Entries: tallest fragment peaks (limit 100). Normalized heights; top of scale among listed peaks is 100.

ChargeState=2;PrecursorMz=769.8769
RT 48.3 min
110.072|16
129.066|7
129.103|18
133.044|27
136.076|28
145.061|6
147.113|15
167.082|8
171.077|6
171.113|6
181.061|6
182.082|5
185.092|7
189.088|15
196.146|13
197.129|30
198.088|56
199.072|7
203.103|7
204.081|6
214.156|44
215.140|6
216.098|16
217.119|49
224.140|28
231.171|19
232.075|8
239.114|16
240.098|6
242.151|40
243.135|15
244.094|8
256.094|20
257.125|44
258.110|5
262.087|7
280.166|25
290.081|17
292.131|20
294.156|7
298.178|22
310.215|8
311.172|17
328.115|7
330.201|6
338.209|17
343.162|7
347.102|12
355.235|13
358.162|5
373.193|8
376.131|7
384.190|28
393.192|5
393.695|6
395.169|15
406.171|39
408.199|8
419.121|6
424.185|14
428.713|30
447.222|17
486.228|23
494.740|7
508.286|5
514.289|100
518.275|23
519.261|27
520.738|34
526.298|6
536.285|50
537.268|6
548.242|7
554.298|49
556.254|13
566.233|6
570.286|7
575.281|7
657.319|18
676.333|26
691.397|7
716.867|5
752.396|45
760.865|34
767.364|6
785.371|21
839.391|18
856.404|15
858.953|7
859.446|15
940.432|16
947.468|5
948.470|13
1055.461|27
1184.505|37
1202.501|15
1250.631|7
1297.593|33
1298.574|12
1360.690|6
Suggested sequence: QLIEDTYTQNGEK
Reliability: very high, 99%
Mods: none
Calculated monoisotopic mass: 1537.7260 Da
Precursor error: +8.6 ppm
Intensity explained: 24%
Bonds covered: 9 of 12
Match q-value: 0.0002
Protein match: Group XV phospholipase A2 (NEMVEDRAFT_v1g192479, A7SQQ2)
Protein positions: 173-185
Neutral mass: 1537.739 Da
Matched peaks: 147.113: y1, 447.222: y4, 575.281: y5, 676.333: y6, 839.391: y7, 940.432: y8, 1055.461: y9, 1184.505: y10, 1297.593: y11, 242.151: b2, 355.235: b3, 129.103: y1-18, 224.140: b2-18, 338.209: b3-17, 214.156: a2, 760.865: prec-18^2, 358.162: int(IED), 136.076: immonium Y

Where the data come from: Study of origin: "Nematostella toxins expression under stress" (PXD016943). The sample was prepared from Nematostella vectensis. Recorded for this sample: material: whole polyps (3 females pooled); strain: North Carolina population; treatment: control (20 °C, normal conditions). Protease: trypsin. MS/MS on Q Exactive, fragmentation by HCD.